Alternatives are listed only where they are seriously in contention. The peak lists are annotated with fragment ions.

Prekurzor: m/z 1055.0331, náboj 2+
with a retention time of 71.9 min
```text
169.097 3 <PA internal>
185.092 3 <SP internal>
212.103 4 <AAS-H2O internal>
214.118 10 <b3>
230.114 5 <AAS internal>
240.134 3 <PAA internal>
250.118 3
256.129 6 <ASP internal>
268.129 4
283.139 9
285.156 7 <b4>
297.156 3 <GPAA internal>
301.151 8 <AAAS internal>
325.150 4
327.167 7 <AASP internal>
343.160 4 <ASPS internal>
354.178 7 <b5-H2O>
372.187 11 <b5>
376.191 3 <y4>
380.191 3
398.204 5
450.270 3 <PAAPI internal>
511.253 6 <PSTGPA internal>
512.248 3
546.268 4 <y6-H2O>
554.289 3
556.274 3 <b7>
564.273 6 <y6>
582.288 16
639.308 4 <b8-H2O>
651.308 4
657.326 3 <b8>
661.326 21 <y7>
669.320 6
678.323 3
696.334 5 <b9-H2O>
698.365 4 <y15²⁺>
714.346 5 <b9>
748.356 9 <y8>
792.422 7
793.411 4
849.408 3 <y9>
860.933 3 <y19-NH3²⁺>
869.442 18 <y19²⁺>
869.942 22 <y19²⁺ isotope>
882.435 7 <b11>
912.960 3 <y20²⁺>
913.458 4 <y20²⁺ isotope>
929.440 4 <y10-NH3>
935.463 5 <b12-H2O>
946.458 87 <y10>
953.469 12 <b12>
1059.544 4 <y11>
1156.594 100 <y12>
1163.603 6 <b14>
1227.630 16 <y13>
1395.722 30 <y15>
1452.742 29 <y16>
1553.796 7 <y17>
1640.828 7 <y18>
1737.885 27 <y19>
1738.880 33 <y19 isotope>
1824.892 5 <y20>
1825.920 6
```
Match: AAAASPSTGPAAPIPTSPSTSGGR
ID confidence: 99%
Modifications: none
Formula: C88H145N27O33
Monoisotopic mass: 2108.0498 Da
Explained intensity: 88%
Bond coverage: 16 of 23
Termini: one end was not made by the enzyme

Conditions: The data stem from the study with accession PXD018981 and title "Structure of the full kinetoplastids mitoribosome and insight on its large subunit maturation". The study's record names Leishmania tarentolae and Trypanosoma cruzi cruzi. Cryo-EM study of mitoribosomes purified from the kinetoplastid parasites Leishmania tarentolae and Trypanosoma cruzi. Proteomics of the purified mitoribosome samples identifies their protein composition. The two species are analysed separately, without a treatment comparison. The peptides come from proteins digested with trypsin. Run on Q Exactive.